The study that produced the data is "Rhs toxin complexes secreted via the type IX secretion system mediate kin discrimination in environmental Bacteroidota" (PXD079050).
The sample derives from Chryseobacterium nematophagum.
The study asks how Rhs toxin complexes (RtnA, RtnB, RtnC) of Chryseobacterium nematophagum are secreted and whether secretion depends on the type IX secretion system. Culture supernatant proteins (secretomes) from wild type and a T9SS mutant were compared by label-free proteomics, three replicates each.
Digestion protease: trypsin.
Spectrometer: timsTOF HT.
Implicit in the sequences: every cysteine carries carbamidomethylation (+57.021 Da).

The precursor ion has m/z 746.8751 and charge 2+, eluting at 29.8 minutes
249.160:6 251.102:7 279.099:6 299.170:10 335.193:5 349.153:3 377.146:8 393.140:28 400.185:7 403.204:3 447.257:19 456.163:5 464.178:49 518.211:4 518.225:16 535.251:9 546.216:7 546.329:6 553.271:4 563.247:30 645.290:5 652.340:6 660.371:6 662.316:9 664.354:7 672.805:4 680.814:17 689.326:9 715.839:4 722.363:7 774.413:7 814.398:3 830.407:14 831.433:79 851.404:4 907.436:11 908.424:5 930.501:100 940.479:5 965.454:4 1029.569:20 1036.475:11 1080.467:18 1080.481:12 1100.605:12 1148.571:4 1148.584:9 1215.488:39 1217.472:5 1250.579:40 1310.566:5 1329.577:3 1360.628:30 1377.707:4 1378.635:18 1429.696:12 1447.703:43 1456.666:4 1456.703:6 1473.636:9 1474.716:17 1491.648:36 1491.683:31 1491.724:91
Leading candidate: DYNAVVGNNVSVNK
Confidence: high, 99%
Molecular formula: C63H101N19O23
Theoretical neutral mass: 1491.7318 Da
Precursor mass error: +2.6 ppm
Intensity explained: 40%
Bond coverage: 10 of 13
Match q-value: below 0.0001
Protein's organism: Chryseobacterium nematophagum
Neutral mass: 1491.736 Da
Ion assignments:
249.160 6 ?
251.102 7 a2
279.099 6 b2
299.170 10 ?
335.193 5 ?
349.153 3 internal-YNA
377.146 8 ?
393.140 28 b3
400.185 7 ?
403.204 3 ?
447.257 19 y4
456.163 5 ?
464.178 49 b4
518.211 4 ?
518.225 16 ?
535.251 9 a5
546.216 7 b5-NH3
546.329 6 y5
553.271 4 ?
563.247 30 b5
645.290 5 b6-NH3
652.340 6 ?
660.371 6 y6
662.316 9 b6
664.354 7 ?
672.805 4 ?
680.814 17 ?
689.326 9 ?
715.839 4 ?
722.363 7 ?
774.413 7 y7
814.398 3 ?
830.407 14 ?
831.433 79 y8
851.404 4 ?
907.436 11 ?
908.424 5 ?
930.501 100 y9
940.479 5 ?
965.454 4 ?
1029.569 20 y10
1036.475 11 ?
1080.467 18 ?
1080.481 12 ?
1100.605 12 y11
1148.571 4 ?
1148.584 9 ?
1215.488 39 ?
1217.472 5 ?
1250.579 40 ?
1310.566 5 ?
1329.577 3 ?
1360.628 30 ?
1377.707 4 y13
1378.635 18 ?
1429.696 12 ?
1447.703 43 ?
1456.666 4 ?
1456.703 6 ?
1473.636 9 ?
1474.716 17 ?
1491.648 36 ?
1491.683 31 ?
1491.724 91 ?